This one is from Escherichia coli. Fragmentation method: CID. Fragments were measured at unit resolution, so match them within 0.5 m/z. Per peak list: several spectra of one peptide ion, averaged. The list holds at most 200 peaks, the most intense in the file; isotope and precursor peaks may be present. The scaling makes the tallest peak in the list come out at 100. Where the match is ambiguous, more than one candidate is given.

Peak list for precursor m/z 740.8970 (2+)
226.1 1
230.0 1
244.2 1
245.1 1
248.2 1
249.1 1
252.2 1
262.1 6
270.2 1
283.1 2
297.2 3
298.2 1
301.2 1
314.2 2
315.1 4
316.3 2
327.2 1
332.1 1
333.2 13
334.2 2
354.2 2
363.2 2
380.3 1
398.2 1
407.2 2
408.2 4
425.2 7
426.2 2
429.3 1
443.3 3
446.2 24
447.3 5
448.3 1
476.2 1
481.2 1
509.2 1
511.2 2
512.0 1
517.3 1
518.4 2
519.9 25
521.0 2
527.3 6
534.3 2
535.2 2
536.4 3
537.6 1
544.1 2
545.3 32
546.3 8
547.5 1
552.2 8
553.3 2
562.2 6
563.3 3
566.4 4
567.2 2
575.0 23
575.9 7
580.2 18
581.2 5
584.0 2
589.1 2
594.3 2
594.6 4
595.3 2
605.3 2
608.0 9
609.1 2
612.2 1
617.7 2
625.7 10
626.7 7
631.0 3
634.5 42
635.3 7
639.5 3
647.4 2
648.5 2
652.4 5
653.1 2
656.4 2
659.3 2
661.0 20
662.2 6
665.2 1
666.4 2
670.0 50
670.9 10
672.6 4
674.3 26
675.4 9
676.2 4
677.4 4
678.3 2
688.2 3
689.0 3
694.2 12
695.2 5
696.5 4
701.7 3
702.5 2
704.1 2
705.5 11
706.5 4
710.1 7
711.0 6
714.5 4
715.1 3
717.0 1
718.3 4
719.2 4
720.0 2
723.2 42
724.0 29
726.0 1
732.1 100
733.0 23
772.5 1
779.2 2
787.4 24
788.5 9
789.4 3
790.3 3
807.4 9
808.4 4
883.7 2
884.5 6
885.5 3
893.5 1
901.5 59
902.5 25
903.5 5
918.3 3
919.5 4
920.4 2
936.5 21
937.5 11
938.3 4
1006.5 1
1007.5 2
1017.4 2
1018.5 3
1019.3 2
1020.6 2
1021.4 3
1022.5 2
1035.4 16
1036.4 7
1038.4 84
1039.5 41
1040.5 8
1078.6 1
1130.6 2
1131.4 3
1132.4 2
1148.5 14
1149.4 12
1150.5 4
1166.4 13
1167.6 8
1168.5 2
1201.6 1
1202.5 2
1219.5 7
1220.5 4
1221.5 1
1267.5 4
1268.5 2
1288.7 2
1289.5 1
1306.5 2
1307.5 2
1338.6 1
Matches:
  AAATQHNLEVLASR - 0.99
Formula: C62H105N21O21
Calculated mass: 1479.7794 Da
Explained intensity: 66%
Organism: Escherichia coli
Order not shown by the fragments: T4-Q5
Peak identities:
262.1 y2+
333.2 y3+
425.2 b5-H2O+
446.2 y4+
447.3 y4+ M+1
519.9 y9++
527.3 y5-H2O+
545.3 y5+
546.3 y5+ M+1
552.2 a6+
562.2 b6-H2O+
575.0 b11++ or y10-H2O++
580.2 b6+
581.2 b6+ M+1
634.5 y11++
661.0 y12-H2O++
670.0 y12++
674.3 y6+
675.4 y6+ M+1
694.2 b7+
695.2 b7+ M+1
705.5 y13++
732.1 precursor-H2O++
787.4 y7+
788.5 y7+ M+1
807.4 b8+
808.4 b8+ M+1
884.5 y8-NH3+
885.5 y8-NH3+ M+1
901.5 y8+
902.5 y8+ M+1
918.3 b9-H2O+
936.5 b9+
937.5 b9+ M+1
1017.4 b10-H2O+
1018.5 b10-NH3+
1035.4 b10+
1036.4 b10+ M+1
1038.4 y9+
1039.5 y9+ M+1
1148.5 b11+
1149.4 b11+ M+1
1219.5 b12+
1220.5 b12+ M+1
1267.5 y11+
1268.5 y11+ M+1
1306.5 b13+
1307.5 b13+ M+1